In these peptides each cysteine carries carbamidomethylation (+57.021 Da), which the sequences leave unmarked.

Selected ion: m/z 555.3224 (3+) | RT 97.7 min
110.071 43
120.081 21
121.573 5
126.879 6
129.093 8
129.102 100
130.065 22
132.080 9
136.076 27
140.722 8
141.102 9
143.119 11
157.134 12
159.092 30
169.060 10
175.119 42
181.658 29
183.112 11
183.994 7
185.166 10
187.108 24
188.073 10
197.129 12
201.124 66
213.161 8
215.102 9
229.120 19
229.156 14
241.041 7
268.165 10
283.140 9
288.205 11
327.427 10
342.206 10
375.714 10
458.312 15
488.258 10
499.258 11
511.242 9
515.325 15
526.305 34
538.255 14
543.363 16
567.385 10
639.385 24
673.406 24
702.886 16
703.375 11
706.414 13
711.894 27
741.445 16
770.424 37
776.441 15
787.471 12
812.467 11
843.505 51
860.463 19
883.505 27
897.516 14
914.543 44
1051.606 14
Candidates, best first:
#1 LKEEIHAGINTGIIR (0.99)
Theoretical neutral mass: 1662.9417 Da
Explained intensity: 32%
From protein: Siderophore exporter MmpL5 (mmpL5, P9WJV1)
Residues: 858-872
Organism: Mycobacterium tuberculosis
Observed mass: 1662.945 Da
Assigned peaks: 110.07 -> imm(H) | 175.12 -> y(1) | 288.21 -> y(2) | 375.71 -> b(6)^2+ | 458.31 -> y(4) | 526.31 -> y(10)^2+ | 673.41 -> y(6) | 702.89 -> y(13)-H2O^2+ | 703.38 -> y(13)-NH3^2+ | 711.89 -> y(13)^2+ | 843.51 -> y(8) | 860.46 -> b(8)-H2O | 897.52 -> y(9)-NH3 | 914.54 -> y(9) | 1051.61 -> y(10)

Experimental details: Species sampled: Mycobacterium tuberculosis H37Rv. Enzyme: trypsin. MS instrument: Orbitrap Eclipse.